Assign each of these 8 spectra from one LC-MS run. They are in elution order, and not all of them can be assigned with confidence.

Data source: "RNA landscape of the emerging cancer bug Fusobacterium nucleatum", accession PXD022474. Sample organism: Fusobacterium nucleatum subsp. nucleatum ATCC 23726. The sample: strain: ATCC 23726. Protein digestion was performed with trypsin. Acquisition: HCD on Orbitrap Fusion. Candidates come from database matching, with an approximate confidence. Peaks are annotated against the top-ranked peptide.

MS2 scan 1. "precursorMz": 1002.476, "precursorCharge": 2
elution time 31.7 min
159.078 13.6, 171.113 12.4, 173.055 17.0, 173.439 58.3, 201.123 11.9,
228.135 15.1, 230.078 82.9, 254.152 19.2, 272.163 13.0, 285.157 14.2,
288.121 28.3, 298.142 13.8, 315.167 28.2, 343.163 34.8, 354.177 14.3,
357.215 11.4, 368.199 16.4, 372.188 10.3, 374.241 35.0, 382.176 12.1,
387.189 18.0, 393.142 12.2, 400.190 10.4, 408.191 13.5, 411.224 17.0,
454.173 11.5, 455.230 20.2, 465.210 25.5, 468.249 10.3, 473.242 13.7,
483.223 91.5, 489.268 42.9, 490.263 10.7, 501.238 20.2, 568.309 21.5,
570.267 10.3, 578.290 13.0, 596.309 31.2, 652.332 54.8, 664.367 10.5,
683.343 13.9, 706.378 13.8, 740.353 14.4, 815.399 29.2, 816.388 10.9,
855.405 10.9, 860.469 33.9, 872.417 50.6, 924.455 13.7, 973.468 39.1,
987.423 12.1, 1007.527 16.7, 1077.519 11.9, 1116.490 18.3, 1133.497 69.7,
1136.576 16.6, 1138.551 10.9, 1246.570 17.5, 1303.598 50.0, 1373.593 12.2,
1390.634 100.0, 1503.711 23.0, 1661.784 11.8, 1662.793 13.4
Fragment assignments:
159.078: int(GT)
171.113: int(GL)
173.055: b2
201.123: int(IS)
228.135: int(NL)
230.078: b3
254.152: int(LGT-H2O)
272.163: int(LGT)
285.157: int(GGLG)
315.167: a4
343.163: b4
357.215: y3-NH3
372.188: a5
374.241: y3
382.176: b5-H2O
393.142: int(YDN)
400.190: b5
483.223: b6-H2O
489.268: y4
501.238: b6
596.309: b7-H2O
652.332: y5
683.343: b8-H2O
740.353: b9-H2O
815.399: y6
855.405: y7-NH3
872.417: y7
973.468: y8
1133.497: y9
1246.570: y10
1303.598: y11
1373.593: y12-NH3
1390.634: y12
1503.711: y13
1661.784: y15
1662.793: y15 13C
Proposed peptide: N[Deamidated]GGLGTISGIC[Carbamidomethyl]TGYYDNLK (prob. 99%)
Mods: deamidation on N1 and carbamidomethylation on C11; Calculated monoisotopic mass: 2002.9306 Da; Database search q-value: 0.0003

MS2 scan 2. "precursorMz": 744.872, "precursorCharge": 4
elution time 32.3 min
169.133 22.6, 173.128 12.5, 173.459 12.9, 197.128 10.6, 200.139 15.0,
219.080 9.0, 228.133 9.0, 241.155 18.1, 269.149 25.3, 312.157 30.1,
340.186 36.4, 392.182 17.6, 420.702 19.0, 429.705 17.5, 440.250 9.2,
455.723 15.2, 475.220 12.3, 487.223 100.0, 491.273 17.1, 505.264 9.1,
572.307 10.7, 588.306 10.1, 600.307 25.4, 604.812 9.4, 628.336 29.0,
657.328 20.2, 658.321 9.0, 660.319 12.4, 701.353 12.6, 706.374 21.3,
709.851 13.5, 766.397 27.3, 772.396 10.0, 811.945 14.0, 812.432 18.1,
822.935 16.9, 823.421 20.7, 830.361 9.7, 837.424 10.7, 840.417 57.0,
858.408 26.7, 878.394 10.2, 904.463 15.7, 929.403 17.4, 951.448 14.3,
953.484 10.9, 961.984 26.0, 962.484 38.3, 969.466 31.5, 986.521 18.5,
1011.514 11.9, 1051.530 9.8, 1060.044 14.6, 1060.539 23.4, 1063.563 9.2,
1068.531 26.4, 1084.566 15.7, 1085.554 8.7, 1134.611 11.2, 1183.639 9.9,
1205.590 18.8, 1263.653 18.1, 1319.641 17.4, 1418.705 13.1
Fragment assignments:
169.133: int(PV-CO)
197.128: int(PV)
219.080: int(AM[Oxidation])
241.155: a2
269.149: b2
312.157: int(PVD)
340.186: b3
392.182: int(DYI)
475.220: int(PVDY)
487.223: b4
491.273: y5
505.264: int(DYII)
572.307: a5
588.306: int(PVDYI)
600.307: b5
628.336: y6
657.328: b6
660.319: y12²⁺
701.353: y13-NH3²⁺
709.851: y13²⁺
766.397: y14²⁺
822.935: y15²⁺
840.417: y8
858.408: b8
904.463: y16²⁺
951.448: y9-H2O
953.484: y17-NH3²⁺
961.984: y17²⁺
962.484: y17²⁺ 13C
969.466: y9
1011.514: y18²⁺
1051.530: y19-NH3²⁺
1060.044: y19²⁺
1060.539: b19-NH3²⁺
1068.531: y10
1205.590: y11
1319.641: y12
1418.705: y13
Proposed peptide: [Delta:H(2)C(2)]-IEAM[Oxidation]IGNSPVDYIIVNHVEPDHSGSIK (prob. 90%)
Mods: an acetaldehyde adduct on the N-terminus and oxidation on M4; Calculated monoisotopic mass: 2975.4699 Da; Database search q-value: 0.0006

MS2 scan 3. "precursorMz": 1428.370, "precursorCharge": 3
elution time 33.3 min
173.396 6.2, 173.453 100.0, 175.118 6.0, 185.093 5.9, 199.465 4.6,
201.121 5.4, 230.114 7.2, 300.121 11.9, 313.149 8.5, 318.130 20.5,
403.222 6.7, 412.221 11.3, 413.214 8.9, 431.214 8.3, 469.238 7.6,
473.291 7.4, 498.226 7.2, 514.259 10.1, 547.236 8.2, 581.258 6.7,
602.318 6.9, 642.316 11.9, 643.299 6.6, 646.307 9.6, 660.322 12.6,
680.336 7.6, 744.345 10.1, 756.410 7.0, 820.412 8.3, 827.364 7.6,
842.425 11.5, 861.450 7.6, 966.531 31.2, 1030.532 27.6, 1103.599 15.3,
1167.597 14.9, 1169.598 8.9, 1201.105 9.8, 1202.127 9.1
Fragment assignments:
175.118: y1
185.093: b2-H2O
230.114: int(TGA)
300.121: b3-H2O
318.130: b3
403.222: a4
431.214: b4
473.291: y4
514.259: b5-H2O
602.318: y5
642.316: b7-H2O
660.322: b7
820.412: y7
842.425: b9-H2O
1030.532: y9
1103.599: y10-CH4SO
1167.597: y10
Proposed peptide: TTDITGAVTLPDGVEMVMPGDN[Deamidated]ITMTVELIHPIAM[Oxidation]EQGLR (prob. 55%)

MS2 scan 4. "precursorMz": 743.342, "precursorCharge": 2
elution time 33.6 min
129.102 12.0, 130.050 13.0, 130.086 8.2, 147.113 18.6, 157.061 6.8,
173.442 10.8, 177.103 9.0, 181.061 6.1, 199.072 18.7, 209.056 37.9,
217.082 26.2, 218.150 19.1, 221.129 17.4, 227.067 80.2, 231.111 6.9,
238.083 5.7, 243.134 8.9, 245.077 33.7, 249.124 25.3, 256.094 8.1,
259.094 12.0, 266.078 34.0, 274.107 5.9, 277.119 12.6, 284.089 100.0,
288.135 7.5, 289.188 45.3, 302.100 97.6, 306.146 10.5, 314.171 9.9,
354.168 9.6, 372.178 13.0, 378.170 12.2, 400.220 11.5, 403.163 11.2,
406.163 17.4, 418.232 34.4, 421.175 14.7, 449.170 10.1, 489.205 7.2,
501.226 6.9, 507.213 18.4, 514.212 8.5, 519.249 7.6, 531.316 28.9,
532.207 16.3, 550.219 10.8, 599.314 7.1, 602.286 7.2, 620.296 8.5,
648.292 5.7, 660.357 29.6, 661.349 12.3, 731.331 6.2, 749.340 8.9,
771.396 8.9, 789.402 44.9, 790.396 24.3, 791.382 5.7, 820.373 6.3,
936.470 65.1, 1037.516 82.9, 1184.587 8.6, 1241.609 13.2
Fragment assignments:
129.102: y1-H2O
130.050: a1
130.086: y1-NH3
147.113: y1
217.082: a2
218.150: y2
221.129: int(FT-CO)
227.067: b2-H2O
231.111: int(FT-H2O)
243.134: int(EL)
245.077: b2
249.124: int(FT)
259.094: int(EE)
274.107: a3
277.119: int(FE)
284.089: b3-H2O
288.135: int(GFT-H2O)
289.188: y3
302.100: b3
306.146: int(GFT)
314.171: int(LEA)
354.168: int(EEL-H2O)
372.178: int(EEL)
378.170: int(TFE)
400.220: y4-H2O
406.163: int(FEE)
418.232: y4
421.175: a4
449.170: b4
507.213: int(TFEE)
519.249: int(FEEL)
531.316: y5
532.207: b5-H2O
550.219: b5
660.357: y6
771.396: y7-H2O
789.402: y7
936.470: y8
1037.516: y9
1184.587: y10
1241.609: y11
Proposed peptide: [Acetyl]-DSGFTFEELEAAK (prob. 85%)
Mods: acetylation on the N-terminus; Calculated monoisotopic mass: 1484.6671 Da; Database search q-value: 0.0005

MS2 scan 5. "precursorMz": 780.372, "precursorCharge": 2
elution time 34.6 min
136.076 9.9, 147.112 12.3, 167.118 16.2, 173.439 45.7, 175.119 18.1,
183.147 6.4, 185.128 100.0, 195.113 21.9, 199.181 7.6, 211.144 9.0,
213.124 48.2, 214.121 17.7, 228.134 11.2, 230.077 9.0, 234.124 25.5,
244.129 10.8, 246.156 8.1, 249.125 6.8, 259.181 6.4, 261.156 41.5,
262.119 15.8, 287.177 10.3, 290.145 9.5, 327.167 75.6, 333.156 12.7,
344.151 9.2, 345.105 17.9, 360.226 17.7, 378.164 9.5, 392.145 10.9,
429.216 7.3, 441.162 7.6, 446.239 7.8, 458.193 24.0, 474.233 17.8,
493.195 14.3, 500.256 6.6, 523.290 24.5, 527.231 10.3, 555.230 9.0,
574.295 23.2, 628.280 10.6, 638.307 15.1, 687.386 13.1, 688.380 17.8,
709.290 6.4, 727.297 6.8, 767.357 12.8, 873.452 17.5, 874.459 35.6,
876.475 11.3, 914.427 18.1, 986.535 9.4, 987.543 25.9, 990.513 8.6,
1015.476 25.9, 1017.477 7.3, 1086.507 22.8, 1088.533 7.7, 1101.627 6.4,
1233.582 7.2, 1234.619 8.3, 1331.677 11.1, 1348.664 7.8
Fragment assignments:
136.076: immonium Y
147.112: y1
185.128: a2
195.113: b2-H2O
213.124: b2
234.124: int(NF-CO)
244.129: y2-NH3
249.125: int(TF)
261.156: y2
262.119: int(NF)
327.167: b3
333.156: int(NFA)
360.226: y3
378.164: int(TFE)
392.145: int(FED)
446.239: a4
474.233: b4
493.195: int(TFED)
523.290: y4
767.357: y6
914.427: y7
1015.476: y8
1086.507: y9
1233.582: y10
Proposed peptide: [Acetyl]-AVNFATFEDYVNK (prob. 90%)
Mods: acetylation on the N-terminus; Calculated monoisotopic mass: 1558.7304 Da; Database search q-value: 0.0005

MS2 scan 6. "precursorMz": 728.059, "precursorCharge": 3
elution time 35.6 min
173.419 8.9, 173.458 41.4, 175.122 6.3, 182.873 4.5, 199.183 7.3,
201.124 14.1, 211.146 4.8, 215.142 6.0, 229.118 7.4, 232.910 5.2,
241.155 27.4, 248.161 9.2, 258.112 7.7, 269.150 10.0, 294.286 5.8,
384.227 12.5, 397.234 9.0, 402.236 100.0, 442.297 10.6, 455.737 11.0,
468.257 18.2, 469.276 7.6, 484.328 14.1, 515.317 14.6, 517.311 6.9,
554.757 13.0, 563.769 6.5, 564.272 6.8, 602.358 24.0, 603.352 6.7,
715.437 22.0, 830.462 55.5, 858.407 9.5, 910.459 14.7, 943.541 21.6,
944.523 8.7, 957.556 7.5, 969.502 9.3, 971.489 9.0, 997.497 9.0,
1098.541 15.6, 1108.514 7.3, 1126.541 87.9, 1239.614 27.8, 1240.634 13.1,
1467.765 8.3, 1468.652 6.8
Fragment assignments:
201.124: int(IS)
211.146: int(LP)
229.118: int(ID)
241.155: a2
248.161: y2
269.150: b2
384.227: y4-H2O
402.236: y4
455.737: b7²⁺
515.317: y5
563.769: b9²⁺
564.272: b9²⁺ 13C
602.358: y6
715.437: y7
830.462: y8
910.459: b7
943.541: y9
969.502: a8
997.497: b8
1098.541: a9
1108.514: b9-H2O
1126.541: b9
1239.614: b10
Proposed peptide: [Delta:H(2)C(2)]-ELNERLESEIIDISLPGTK (prob. 80%)

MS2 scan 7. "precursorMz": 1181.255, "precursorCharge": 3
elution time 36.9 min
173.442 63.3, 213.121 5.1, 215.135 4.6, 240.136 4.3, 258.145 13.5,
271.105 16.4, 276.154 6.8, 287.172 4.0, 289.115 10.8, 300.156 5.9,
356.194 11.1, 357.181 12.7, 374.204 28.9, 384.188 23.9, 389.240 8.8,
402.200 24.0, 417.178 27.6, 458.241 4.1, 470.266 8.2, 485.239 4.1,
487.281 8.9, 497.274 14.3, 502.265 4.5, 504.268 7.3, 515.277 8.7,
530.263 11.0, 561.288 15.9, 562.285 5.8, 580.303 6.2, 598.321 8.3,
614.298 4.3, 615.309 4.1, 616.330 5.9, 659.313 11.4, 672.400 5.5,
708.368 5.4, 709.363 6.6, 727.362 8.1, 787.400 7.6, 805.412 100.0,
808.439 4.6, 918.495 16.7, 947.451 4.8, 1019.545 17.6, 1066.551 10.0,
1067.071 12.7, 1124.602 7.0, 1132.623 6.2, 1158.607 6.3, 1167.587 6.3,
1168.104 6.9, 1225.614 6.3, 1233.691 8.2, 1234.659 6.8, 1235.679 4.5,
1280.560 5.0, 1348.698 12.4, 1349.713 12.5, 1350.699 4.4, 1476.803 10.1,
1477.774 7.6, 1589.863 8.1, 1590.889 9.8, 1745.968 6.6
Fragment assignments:
258.145: y2-H2O
271.105: b4-H2O
276.154: y2
289.115: b4
374.204: a5
384.188: b5-H2O
389.240: y3
402.200: b5
417.178: int(PFGD)
497.274: b6-H2O
504.268: y4
515.277: b6
530.263: int(PFGDI)
561.288: y5
598.321: b7-H2O
616.330: b7
708.368: y6
727.362: b8-H2O
787.400: y7-H2O
805.412: y7
918.495: y8
947.451: b10-H2O
1019.545: y9
1132.623: y10
1158.607: y22-H2O²⁺
1233.691: y11
1348.698: y12
1476.803: y13
1589.863: y14
1745.968: y16
Proposed peptide: SGSGLLTEGYQDSN[Deamidated]GITDGVLKDTLTLPFGDIEK (prob. 85%)
Mods: deamidation on N14; Calculated monoisotopic mass: 3540.7359 Da

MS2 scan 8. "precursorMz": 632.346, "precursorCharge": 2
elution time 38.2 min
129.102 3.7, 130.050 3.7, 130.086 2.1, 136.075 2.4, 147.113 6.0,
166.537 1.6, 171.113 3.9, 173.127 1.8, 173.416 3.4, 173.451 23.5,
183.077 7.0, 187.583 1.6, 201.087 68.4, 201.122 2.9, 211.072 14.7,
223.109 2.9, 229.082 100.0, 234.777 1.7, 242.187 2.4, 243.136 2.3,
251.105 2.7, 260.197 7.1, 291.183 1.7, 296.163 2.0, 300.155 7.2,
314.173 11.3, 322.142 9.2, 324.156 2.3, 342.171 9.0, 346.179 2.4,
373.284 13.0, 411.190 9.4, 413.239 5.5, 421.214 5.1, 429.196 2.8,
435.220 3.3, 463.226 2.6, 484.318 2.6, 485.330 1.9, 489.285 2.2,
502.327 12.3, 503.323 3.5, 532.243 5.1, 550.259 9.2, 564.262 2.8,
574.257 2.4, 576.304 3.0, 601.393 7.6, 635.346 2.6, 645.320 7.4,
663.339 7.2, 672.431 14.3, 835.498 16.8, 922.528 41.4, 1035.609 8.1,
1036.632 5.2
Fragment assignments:
129.102: y1-H2O
130.050: a1
130.086: y1-NH3
136.075: immonium Y
147.113: y1
171.113: int(AV)
173.127: int(LS-CO)
201.087: a2
201.122: int(LS)
211.072: b2-H2O
223.109: int(SY-CO)
229.082: b2
242.187: y2-H2O
243.136: int(EL)
251.105: int(SY)
260.197: y2
300.155: int(AVE)
314.173: a3
322.142: int(SYA)
324.156: b3-H2O
342.171: b3
373.284: y3
411.190: b4-H2O
413.239: int(AVEL)
429.196: b4
484.318: y4-H2O
502.327: y4
574.257: b5-H2O
601.393: y5
672.431: y6
835.498: y7
922.528: y8
1035.609: y9
Proposed peptide: [Acetyl]-DALSYAVELLK (prob. 40%) / [Acetyl]-DAISYAVELLK (prob. 40%)